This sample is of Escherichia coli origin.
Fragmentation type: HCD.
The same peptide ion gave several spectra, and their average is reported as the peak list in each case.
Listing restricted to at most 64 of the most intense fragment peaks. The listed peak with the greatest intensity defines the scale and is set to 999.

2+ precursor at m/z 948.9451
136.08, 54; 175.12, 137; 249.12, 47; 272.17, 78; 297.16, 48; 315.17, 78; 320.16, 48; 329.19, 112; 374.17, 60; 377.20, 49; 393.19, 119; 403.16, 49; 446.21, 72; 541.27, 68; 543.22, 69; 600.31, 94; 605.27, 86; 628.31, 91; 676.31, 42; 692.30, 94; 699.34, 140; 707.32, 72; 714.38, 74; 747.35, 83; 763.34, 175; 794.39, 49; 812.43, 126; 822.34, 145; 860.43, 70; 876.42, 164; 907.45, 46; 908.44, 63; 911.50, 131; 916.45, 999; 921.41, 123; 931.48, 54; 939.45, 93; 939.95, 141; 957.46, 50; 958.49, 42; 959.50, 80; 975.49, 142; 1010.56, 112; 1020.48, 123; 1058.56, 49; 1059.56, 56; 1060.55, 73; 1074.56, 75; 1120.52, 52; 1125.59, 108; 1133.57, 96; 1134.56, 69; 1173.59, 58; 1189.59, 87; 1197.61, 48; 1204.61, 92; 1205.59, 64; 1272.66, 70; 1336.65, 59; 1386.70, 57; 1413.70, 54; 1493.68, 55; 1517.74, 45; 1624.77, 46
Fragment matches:
175.12	y1
393.19	y3
605.27	y5
692.30	y6
763.34	y7
876.42	y8
975.49	y9
1074.56	y10
1189.59	y11
1336.65	y12
315.17	b3
446.21	b4
1134.56	b10
1205.59	b11
329.19	y3-CH4SO
541.27	y5-CH4SO
628.31	y6-CH4SO
699.34	y7-CH4SO
812.43	y8-CH4SO
911.50	y9-CH4SO
1010.56	y10-CH4SO
1125.59	y11-CH4SO
1272.66	y12-CH4SO
297.16	b3-H2O
543.22	b5-H2O
939.95	p-H2O^2+
Peptide matches:
#1 KGEMN(+0.98)FDVVIASPDAM(+15.99)R, 99%
PTMs: deamidation on N5 and oxidation on M16; Calculated monoisotopic mass: 1895.8757 Da; Cleavages seen: 12 of 16; From protein: Large ribosomal subunit protein uL1 (rplA, P0A7L0); Location: 106-122; Protein's organism: Escherichia coli; Order not shown by the fragments: K1-E3, P13-D14, A15-M16